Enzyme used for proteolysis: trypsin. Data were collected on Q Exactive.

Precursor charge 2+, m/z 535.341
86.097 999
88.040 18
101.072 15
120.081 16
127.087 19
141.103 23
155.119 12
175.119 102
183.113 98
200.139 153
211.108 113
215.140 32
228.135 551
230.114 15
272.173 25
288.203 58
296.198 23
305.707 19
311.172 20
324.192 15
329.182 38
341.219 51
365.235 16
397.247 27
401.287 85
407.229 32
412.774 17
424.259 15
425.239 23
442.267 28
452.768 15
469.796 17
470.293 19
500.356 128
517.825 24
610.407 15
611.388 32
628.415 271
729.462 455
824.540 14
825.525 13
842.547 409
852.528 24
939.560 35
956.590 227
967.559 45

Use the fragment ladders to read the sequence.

Precursor: m/z 535.341; charge: 2+; neutral mass: 1068.667 Da.

y ions read from the C-terminal end; the starting point is water plus a proton (19.018):
y1 175.119: +156.101 = R
y2 288.203: +113.084 = L/I
y3 401.287: +113.084 = L/I
y4 500.356: +99.069 = V
y5 628.415: +128.059 = Q
y6 729.462: +101.047 = T
y7 842.547: +113.085 = L/I
y8 956.590: +114.043 = N
What remains between the final y ion and the whole peptide (MH+)? 113.08 = L/I

The b ions, taken from the N-terminus, build up from a proton (1.007):
b2 228.135: +227.128 = a gap (could be A + R, or L/I + N, or Q + V, in either order)
b3 341.219: +113.084 = L/I
b4 442.267: +101.048 = T

With a calculated mass of 1068.666 Da, INLTQVILR is the matched peptide. The masses do not tell L from I, so that choice is not read from the ladders.

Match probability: 99%
Peak labels: imm L/I = 86.097; b2 = 228.135; y6 = 729.462; y7 = 842.547; y5 = 628.415; y8 = 956.590; a2 = 200.139; y4 = 500.356; b2-NH3 = 211.108; y1 = 175.119; y3 = 401.287; y2 = 288.203; b3 = 341.219; internal-NLT = 329.182; y8-NH3 = 939.560; y5-NH3 = 611.388; internal-LT = 215.140; b4 = 442.267; b4-NH3 = 425.239; internal-NLT-H2O = 311.172; y8-H2O++ isotope = 470.293; y7-H2O++ = 412.774; y8-H2O++ = 469.796; y6++ = 365.235; internal-TQ = 230.114; b4-H2O = 424.259; imm Q = 101.072; b3-NH3 = 324.192; y7-H2O = 824.540; y7-NH3 = 825.525